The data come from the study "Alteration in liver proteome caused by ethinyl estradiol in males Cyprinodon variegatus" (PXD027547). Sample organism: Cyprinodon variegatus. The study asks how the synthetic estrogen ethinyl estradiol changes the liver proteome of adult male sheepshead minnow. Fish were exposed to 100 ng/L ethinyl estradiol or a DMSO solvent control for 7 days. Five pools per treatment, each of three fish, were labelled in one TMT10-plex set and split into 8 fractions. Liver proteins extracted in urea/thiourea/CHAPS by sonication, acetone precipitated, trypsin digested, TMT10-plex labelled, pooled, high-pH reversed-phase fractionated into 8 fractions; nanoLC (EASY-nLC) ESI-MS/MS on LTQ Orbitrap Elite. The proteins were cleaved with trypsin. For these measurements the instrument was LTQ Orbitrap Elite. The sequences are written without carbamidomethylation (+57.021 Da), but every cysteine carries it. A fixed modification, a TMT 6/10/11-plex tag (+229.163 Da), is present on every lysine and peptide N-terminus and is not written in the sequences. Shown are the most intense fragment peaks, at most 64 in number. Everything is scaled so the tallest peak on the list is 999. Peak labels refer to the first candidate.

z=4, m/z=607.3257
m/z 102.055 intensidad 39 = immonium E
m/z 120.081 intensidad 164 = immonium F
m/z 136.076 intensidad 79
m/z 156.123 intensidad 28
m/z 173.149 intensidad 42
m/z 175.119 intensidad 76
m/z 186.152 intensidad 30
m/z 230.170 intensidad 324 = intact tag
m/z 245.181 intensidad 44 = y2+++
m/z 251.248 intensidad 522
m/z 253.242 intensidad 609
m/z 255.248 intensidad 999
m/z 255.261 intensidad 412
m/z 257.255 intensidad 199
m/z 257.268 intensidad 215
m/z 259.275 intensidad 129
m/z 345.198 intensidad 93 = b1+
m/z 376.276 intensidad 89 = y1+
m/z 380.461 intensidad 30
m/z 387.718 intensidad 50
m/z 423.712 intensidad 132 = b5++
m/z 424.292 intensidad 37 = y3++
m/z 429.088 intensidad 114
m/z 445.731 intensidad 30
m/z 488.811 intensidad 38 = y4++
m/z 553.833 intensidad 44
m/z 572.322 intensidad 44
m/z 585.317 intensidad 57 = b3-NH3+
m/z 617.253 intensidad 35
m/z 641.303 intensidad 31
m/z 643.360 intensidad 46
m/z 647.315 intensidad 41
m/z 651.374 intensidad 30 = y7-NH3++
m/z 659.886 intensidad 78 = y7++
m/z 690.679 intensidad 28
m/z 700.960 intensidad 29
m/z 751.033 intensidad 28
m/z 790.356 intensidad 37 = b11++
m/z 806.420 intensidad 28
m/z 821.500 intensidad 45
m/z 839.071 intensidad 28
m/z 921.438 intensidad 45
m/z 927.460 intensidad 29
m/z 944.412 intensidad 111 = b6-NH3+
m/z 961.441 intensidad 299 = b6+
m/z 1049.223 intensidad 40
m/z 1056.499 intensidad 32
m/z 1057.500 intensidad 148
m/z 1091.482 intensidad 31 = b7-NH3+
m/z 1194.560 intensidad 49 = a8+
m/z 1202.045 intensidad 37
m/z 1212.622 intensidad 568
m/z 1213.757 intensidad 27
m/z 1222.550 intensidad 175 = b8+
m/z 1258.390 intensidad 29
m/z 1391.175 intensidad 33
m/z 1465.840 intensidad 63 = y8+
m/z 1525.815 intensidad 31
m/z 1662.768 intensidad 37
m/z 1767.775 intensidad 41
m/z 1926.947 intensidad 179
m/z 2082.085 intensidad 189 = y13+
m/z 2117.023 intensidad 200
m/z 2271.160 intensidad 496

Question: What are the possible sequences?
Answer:
1) DTREDDFNVEENKK (confidence 0.99)
Further peaks fit a co-eluting peptide: VQDAYTMR (2+, m/z 606.82): 175.119 (y1+) | 572.322 (b3+) | 641.303 (y5+) | 643.360 (b4+) | 806.420 (b5+)